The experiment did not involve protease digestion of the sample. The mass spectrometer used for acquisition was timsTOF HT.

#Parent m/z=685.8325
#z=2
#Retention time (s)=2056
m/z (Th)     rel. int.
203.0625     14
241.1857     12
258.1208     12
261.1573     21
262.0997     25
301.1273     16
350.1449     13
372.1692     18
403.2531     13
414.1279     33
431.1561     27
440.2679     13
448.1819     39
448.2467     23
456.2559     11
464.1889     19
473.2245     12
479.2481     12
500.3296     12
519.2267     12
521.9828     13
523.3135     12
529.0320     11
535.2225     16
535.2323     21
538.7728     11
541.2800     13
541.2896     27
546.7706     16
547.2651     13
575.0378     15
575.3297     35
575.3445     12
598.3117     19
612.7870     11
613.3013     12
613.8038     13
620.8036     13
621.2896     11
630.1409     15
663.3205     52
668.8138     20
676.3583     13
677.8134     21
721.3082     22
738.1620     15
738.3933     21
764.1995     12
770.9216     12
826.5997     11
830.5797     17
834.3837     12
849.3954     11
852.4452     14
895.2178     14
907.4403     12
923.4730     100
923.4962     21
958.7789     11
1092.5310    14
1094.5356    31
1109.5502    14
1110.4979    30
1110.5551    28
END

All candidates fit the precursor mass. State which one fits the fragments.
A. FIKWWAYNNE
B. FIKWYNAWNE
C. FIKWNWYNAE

Candidate B. b and y ions that find a matching peak: 5 for A, 10 for B and 3 for C.

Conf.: near certain
Peaks accounted for:
b_2+	261.16
y_2+	262.10
y_3-NH3+	431.16
y_3+	448.18
int WYN	464.19
y_4+	519.23
b_8-NH3++	546.77
b_4+	575.33
b_5+	738.39
b_6+	852.45
b_7+	923.47
b_8-NH3+	1092.53
b_8+	1109.55
y_8+	1110.50